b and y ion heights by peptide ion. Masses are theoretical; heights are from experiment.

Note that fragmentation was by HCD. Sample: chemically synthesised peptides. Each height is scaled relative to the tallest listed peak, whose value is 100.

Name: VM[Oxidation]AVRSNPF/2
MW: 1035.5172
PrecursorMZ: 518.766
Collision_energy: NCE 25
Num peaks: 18
166.086 45 y1
247.111 27 b2
263.139 85 y2
318.148 11 b3
377.182 2 y3
387.700 27 b7++
395.714 1 y7++
417.217 3 b4
436.226 10 b8++
464.214 1 y4
469.232 18 y8++
573.318 4 b5
620.315 12 y5
660.350 3 b6
719.383 15 y6
774.393 88 b7
790.421 100 y7
937.456 14 y8

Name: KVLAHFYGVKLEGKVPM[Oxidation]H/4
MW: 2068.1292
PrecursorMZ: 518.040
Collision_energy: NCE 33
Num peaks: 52
156.077 100 y1
200.586 2 y3++
228.171 6 b2
250.120 1 y4++
275.179 16 b5++
303.112 7 y2
314.168 1 y5++
341.255 2 b3
342.679 7 y6++
348.713 4 b6++
400.165 62 y3
407.200 2 y7++
412.292 7 b4
419.589 1 b11+++
430.245 2 b7++
458.580 1 y12+++
458.756 3 b8++
462.603 1 b12+++
463.742 3 y8++
481.610 1 b13+++
499.233 9 y4
507.603 2 y13+++
508.290 4 b9++
524.308 2 b14+++
527.789 5 y9++
549.351 18 b5
553.289 7 y14+++
557.331 2 b15+++
572.337 1 b10++
576.968 4 y15+++
589.682 1 b16+++
605.834 5 y11++
614.663 7 y16+++
627.328 2 y5
628.879 1 b11++
647.685 6 y17+++
684.350 6 y6
687.366 8 y12++
693.401 1 b12++
696.419 2 b6
721.911 4 b13++
760.900 5 y13++
785.959 1 b14++
813.392 4 y7
829.430 1 y14++
835.493 1 b15++
859.482 1 b7
864.948 1 y15++
916.504 1 b8
926.476 3 y8
1015.572 3 b9
1054.571 1 y9

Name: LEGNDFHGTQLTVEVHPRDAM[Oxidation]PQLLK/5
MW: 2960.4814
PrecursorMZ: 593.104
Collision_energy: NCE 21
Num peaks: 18
147.113 10 y1
243.134 100 b2
300.155 4 b3
407.180 10 b7++
474.262 10 y12+++
517.277 6 y13+++
529.225 10 b5
550.299 7 y14+++
583.982 10 y15+++
621.677 6 y16+++
661.356 16 y11++
710.890 17 y12++
717.053 6 y19+++
771.365 7 b14++
775.411 31 y13++
824.946 31 y14++
870.374 28 b8
875.469 23 y15++

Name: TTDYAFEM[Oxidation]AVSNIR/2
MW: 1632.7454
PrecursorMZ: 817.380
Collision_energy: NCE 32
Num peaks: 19
175.119 16 y1
203.103 25 b2
288.203 13 y2
318.130 82 b3
402.246 17 y3
481.193 14 b4
489.278 91 y4
541.769 6 y9++
552.230 17 b5
588.346 40 y5
658.819 3 y11++
659.383 59 y6
699.298 5 b6
806.419 49 y7
935.461 74 y8
1082.530 100 y9
1153.567 58 y10
1316.630 14 y11
1431.657 17 y12

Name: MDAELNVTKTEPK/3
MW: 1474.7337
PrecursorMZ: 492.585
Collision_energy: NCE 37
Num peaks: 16
147.113 21 y1
244.166 100 y2
247.075 32 b2
318.112 10 b3
373.208 5 y3
458.759 8 y8++
474.256 23 y4
515.301 10 y9++
579.822 2 y10++
602.351 19 y5
615.340 6 y11++
703.398 51 y6
802.467 21 y7
916.510 40 y8
1029.594 14 y9
1158.636 1 y10

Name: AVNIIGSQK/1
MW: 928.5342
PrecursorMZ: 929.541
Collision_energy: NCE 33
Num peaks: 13
147.113 3 y1
171.113 12 b2
275.171 8 y2
285.156 100 b3
362.203 21 y3
398.240 51 b4
419.225 54 y4
511.324 4 b5
532.309 33 y5
568.345 4 b6
645.393 8 y6
655.377 3 b7
759.436 12 y7

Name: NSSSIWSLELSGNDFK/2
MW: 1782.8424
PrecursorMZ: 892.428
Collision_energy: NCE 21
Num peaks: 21
147.113 6 y1
202.082 21 b2
294.181 9 y2
376.146 10 b4
489.230 16 b5
523.251 7 y4
580.273 28 y5
667.305 43 y6
675.310 14 b6
762.342 8 b7
780.389 26 y7
875.426 10 b8
909.431 43 y8
1004.468 8 b9
1022.515 22 y9
1109.547 67 y10
1117.552 12 b10
1204.584 7 b11
1295.627 100 y11
1408.711 13 y12
1495.743 15 y13

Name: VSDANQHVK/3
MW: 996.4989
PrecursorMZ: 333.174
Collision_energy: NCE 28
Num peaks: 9
147.113 100 y1
246.181 41 y2
348.693 49 y6++
383.240 47 y3
406.206 29 y7++
449.723 27 y8++
625.342 78 y5
696.379 89 y6
811.406 38 y7

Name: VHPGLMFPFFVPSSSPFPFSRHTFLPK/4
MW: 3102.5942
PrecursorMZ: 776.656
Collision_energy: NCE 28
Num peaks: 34
147.113 21 y1
237.135 9 b2
244.166 35 y2
334.187 3 b3
357.250 8 y3
440.231 10 b8++
513.765 12 b9++
587.299 11 b10++
611.321 33 y16+++
615.343 6 y10++
635.333 9 b6
636.834 3 b11++
644.344 6 y17+++
685.360 3 b12++
688.877 3 y11++
737.404 16 y12++
742.390 3 y19+++
772.392 7 b14++
782.402 32 b7
824.436 20 y14++
867.952 19 y15++
879.455 4 b8
916.478 100 y16++
956.496 3 y25+++
966.012 9 y17++
986.495 5 b18++
986.503 5 b26+++
1026.523 26 b9
1039.547 10 y18++
1060.029 5 b19++
1161.607 4 y20++
1173.591 18 b10
1272.660 12 b11
1473.800 4 y12

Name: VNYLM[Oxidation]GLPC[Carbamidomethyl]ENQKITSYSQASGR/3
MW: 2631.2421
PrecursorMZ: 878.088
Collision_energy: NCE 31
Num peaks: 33
175.119 1 y1
214.119 36 b2
232.140 2 y2
319.172 2 y3
377.182 27 b3
390.210 4 y4
490.266 4 b4
518.268 2 y5
599.315 2 y11++
605.300 9 y6
637.301 2 b5
694.323 3 b6
720.365 3 y13++
768.363 8 y7
784.887 2 y14++
807.407 4 b7
855.396 14 y8
864.902 4 y15++
913.429 100 y16++
956.443 32 y9
969.971 6 y17++
998.481 27 y18++
1064.490 1 b9
1069.527 20 y10
1071.999 20 y19++
1128.541 8 y20++
1197.622 9 y11
1210.073 3 y21++
1325.681 3 y12
1439.724 3 y13
1568.766 1 y14
1728.797 1 y15
1825.850 4 y16

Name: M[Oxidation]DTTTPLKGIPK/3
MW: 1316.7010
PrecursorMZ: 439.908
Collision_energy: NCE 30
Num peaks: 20
147.113 23 y1
244.166 100 y2
263.070 20 b2
271.687 13 y5++
357.250 1 y3
364.117 6 b3
376.755 66 y7++
414.271 31 y4
427.279 25 y8++
465.165 1 b4
477.803 12 y9++
542.366 35 y5
566.213 2 b5
585.840 12 y11++
586.305 6 b11++
655.450 13 y6
752.503 40 y7
853.551 7 y8
954.598 3 y9
961.466 2 b9

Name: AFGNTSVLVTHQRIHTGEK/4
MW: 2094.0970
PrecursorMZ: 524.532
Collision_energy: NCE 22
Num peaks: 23
147.113 1 y1
219.113 17 b2
276.134 1 b3
390.177 1 b4
435.906 1 y11+++
473.600 3 y12+++
484.767 1 y8++
506.623 2 y13+++
535.634 3 y14+++
553.297 2 y9++
569.316 8 y15+++
571.283 1 y5
603.821 5 y10++
607.324 4 b17+++
607.331 4 y16+++
626.338 100 y17+++
653.355 7 y11++
675.361 14 y18+++
677.325 2 b7
709.897 11 y12++
759.431 6 y13++
802.947 8 y14++
853.471 4 y15++

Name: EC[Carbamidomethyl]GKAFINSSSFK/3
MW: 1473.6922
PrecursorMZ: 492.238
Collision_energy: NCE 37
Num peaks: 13
147.113 65 y1
290.081 6 b2
294.181 58 y2
381.213 49 y3
468.245 41 y4
546.234 8 b5
555.277 74 y5
669.320 100 y6
673.332 5 y12++
693.302 10 b6
782.404 21 y7
929.473 10 y8
1000.510 17 y9